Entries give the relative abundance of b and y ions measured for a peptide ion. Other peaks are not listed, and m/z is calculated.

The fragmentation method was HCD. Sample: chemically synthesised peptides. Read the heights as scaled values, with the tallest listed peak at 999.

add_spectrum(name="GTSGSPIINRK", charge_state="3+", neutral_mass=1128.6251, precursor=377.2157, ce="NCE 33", productMz=np.array([147.113,159.076,209.132,265.674,303.214,322.216,370.742,390.162,414.259,417.257,442.769,486.285,492.267,530.341,643.425,740.478,827.510,884.531]), abundance=np.array([39,126,4,31,41,33,586,4,80,382,50,28,6,999,374,321,23,12]), ion=["y1","b2","y3^2","y4^2","y2","y5^2","y6^2","b5","y7^2","y3","y8^2","y9^2","b10^2","y4","y5","y6","y7","y8"])

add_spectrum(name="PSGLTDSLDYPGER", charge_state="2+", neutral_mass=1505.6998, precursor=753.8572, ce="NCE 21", productMz=np.array([175.119,185.092,242.114,355.198,456.245,458.236,571.272,621.299,658.304,661.815,705.331,736.326,771.388,849.410,886.415,936.442,1049.479,1051.469,1152.517,1322.622,1332.595,1409.654]), abundance=np.array([160,209,235,629,236,923,440,999,121,85,216,673,186,232,718,642,332,496,762,240,80,163]), ion=["y1","b2","b3","b4","b5","y4","b6","y5","b7","y12^2","y13^2","y6","b8","y7","b9","y8","b10","y9","y10","y12","b13","y13"])

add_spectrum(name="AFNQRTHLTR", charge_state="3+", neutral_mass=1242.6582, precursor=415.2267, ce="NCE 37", productMz=np.array([175.119,219.113,263.658,276.167,314.182,389.251,392.233,456.262,513.284,526.310,586.818,627.357]), abundance=np.array([894,111,105,307,23,470,115,288,999,290,324,375]), ion=["y1","b2","y4^2","y2","y5^2","y3","y6^2","y7^2","y8^2","y4","y9^2","y5"])

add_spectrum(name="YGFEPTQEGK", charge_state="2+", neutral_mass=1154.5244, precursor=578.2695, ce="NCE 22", productMz=np.array([147.113,204.134,221.092,330.172,333.177,368.160,394.693,461.235,468.227,496.738,497.203,562.283,594.256,659.336,695.304,788.378,823.362,935.447,952.405,992.468,1009.426]), abundance=np.array([9,55,163,40,35,189,6,15,192,28,366,21,9,999,9,273,18,149,36,192,7]), ion=["y1","y2","b2","y6^2","y3","b3","y7^2","y4","y8^2","y9^2","b4","y5","b5","y6","b6","y7","b7","y8","b8","y9","b9"])

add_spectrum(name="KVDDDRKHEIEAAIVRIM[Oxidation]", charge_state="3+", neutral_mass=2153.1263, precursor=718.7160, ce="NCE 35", productMz=np.array([166.053,228.171,279.137,343.198,435.238,458.225,497.757,534.307,562.278,573.251,618.820,647.391,649.350,683.341,718.860,729.353,754.379,789.465,791.448,810.921,848.962,857.448,860.455,906.475,918.508,963.989,994.506,1013.523,1031.592,1123.549,1160.634,1297.693]), abundance=np.array([953,245,276,342,147,287,147,461,999,186,582,534,199,546,699,231,503,993,392,214,451,341,107,359,937,932,127,520,368,117,190,85]), ion=["y1","b2","y2","b3","y3","b4","b8^2","y4","b9^2","b5","b10^2","y5","y11^2","b11^2","b12^2","b6","b13^2","y7","y13^2","b14^2","y14^2","b7","b15^2","y15^2","y8","y16^2","b8","y17^2","y9","b9","y10","y11"])

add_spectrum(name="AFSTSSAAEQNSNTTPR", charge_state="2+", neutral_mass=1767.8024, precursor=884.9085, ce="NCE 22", productMz=np.array([175.119,219.113,272.172,306.145,373.219,474.267,494.225,581.257,588.310,652.294,675.342,723.331,732.340,775.856,789.385,849.390,852.373,917.444,980.432,1046.486,1094.475,1117.523,1181.507,1188.560,1275.592,1295.550,1362.624,1396.598,1463.672,1497.645,1550.704]), abundance=np.array([36,115,999,91,489,220,82,107,173,203,293,203,271,449,510,54,230,651,159,781,89,915,51,479,400,47,268,126,63,208,78]), ion=["y1","b2","y2","b3","y3","y4","b5","b6","y5","b7","y6","b8","y14^2","y15^2","y7","y16^2","b9","y8","b10","y9","b11","y10","b12","y11","y12","b13","y13","b14","y14","b15","y15"])

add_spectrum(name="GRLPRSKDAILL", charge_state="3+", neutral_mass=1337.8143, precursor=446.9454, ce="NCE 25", productMz=np.array([132.102,214.130,245.186,290.688,334.204,398.251,455.764,491.283,547.825,563.353,604.367]), abundance=np.array([170,3,192,4,4,5,68,101,999,4,812]), ion=["y1","b2","y2","b5^2","b6^2","b7^2","b8^2","b9^2","b10^2","y10^2","b11^2"])

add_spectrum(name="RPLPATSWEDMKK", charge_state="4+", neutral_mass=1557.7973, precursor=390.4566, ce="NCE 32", productMz=np.array([147.113,203.628,232.653,254.161,261.141,275.208,367.245,406.248,418.702,462.218,512.742,521.275,535.335,548.261,596.787,636.383,650.318,836.397,923.429,1024.477,1095.514]), abundance=np.array([154,67,30,578,5,128,999,116,42,39,19,117,96,8,12,15,174,100,64,25,14]), ion=["y1","y3^2","b4^2","b2","y4^2","y2","b3","y3","y6^2","y7^2","y8^2","y4","b5","y9^2","y10^2","b6","y5","y6","y7","y8","y9"])

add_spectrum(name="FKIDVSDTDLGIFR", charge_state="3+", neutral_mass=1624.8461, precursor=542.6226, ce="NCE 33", productMz=np.array([175.119,218.139,252.644,276.171,303.192,322.187,345.695,389.255,403.208,435.271,453.732,492.293,504.282,511.245,603.350,605.377,690.382,720.404,805.409,821.452,906.457,936.479,1021.484,1023.511,1191.589]), abundance=np.array([83,3,9,101,19,150,3,46,16,125,13,999,77,4,97,318,33,181,79,63,9,25,161,29,4]), ion=["y1","y3^2","b4^2","b2","y5^2","y2","b6^2","b3","b7^2","y3","b8^2","y4","b4","b9^2","b5","y5","b6","y6","b7","y7","b8","y8","b9","y9","b11"])

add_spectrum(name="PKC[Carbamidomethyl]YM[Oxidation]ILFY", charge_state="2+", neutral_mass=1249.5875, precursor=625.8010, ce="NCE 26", productMz=np.array([182.081,226.155,329.150,348.646,386.186,405.188,442.234,461.730,535.264,549.249,555.318,696.284,809.368,922.453,1069.521,1153.542]), abundance=np.array([358,46,932,14,17,288,54,307,282,29,20,93,396,999,299,16]), ion=["y1","b2","y2","b5^2","b3","b6^2","y3","b7^2","b8^2","b4","y4","b5","b6","b7","b8","y8"])

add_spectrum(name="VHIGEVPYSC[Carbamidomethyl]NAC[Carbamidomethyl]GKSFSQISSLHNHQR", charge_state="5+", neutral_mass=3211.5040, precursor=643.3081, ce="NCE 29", productMz=np.array([175.119,237.135,268.645,303.178,346.173,350.219,366.706,402.715,407.240,440.236,446.231,448.237,489.747,536.283,546.289,554.279,575.964,610.318,629.308,635.351,652.987,653.834,691.001,691.338,727.368,732.404,744.345,770.884,773.355,774.693,804.422,827.710,860.061,863.443,891.454,895.467,943.458,978.486,1035.998]), abundance=np.array([129,264,24,55,49,162,137,17,31,80,34,15,102,516,66,100,27,38,96,999,84,77,153,285,66,47,191,104,397,133,50,141,98,65,66,56,53,96,45]), ion=["y1","b2","b5^2","y2","y5^2","b3","b7^2","y6^2","b4","y3","y7^2","b8^2","y8^2","b5","y9^2","y4","y15^3","y10^2","y16^3","b6","y17^3","y11^2","y18^3","y5","y12^2","b7","y19^3","y13^2","y20^3","b21^3","y6","y21^3","y22^3","y15^2","y7","b8","y16^2","y8","y18^2"])

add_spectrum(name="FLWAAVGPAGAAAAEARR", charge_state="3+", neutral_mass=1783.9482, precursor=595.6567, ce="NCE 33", productMz=np.array([175.119,261.160,402.257,436.738,447.239,518.276,520.783,531.300,549.294,589.313,598.828,602.337,634.347,669.865,673.374,688.382,744.411,745.403,762.905,815.448,819.447,872.470,1040.560,1097.581]), abundance=np.array([93,131,23,21,54,83,217,14,804,37,590,14,959,999,22,12,30,14,877,22,66,26,15,21]), ion=["y1","b2","y3","y9^2","b3","b4","y11^2","y4","y12^2","b5","y13^2","y5","y14^2","y15^2","y6","b6","y7","b7","y16^2","y8","y17^2","y9","y11","y12"])

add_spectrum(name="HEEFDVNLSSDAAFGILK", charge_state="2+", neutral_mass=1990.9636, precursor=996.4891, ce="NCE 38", productMz=np.array([147.113,260.197,267.109,396.151,430.302,536.241,543.220,577.371,648.408,658.247,719.445,757.315,871.358,921.504,984.442,1008.536,1071.474,1235.663,1415.607]), abundance=np.array([424,500,999,312,298,74,163,320,155,483,157,335,444,60,260,145,57,70,149]), ion=["y1","y2","b2","b3","y4","b9^2","b4","y5","y6","b5","y7","b6","b7","y9","b8","y10","b9","y12","b13"])